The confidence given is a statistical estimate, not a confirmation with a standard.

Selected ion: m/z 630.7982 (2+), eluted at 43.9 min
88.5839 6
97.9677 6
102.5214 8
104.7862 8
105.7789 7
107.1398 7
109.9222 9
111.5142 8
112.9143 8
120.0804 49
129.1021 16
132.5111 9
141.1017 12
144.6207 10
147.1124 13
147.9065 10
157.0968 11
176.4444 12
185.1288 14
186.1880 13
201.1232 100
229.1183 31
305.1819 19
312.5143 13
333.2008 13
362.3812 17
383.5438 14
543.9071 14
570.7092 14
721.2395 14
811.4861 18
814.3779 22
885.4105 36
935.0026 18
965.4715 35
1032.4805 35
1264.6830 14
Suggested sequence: DIFAW[Dioxidation]QYTGK
Confidence: probable
Calculated monoisotopic mass: 1259.5823 Da
Mass error: -0.3 ppm
Share of listed intensity explained: 48%
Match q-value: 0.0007
Observed mass: 1259.582 Da
Order not fixed by the main ion series: D1-I2, W5-Y7, T8-G9
Peak annotations: 147.1124 [y1] | 305.1819 [y3] | 814.3779 [y6] | 885.4105 [y7] | 1032.4805 [y8] | 229.1183 [b2] | 129.1021 [y1-H2O] | 201.1232 [a2] | 120.0804 [F immonium]

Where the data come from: Organism of origin: Prevotella intermedia ATCC 25611 = DSM 20706. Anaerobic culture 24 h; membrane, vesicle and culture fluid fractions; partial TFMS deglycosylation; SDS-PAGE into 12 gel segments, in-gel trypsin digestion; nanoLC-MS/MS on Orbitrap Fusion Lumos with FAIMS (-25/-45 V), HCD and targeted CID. Sample conditions: strain: ATCC 25611; medium: brain-heart infusion and tryptic soy broth with hemin, vitamin K and cysteine; time: 24 h growth. Proteins were subjected to digestion with trypsin. The data come from Orbitrap Fusion Lumos.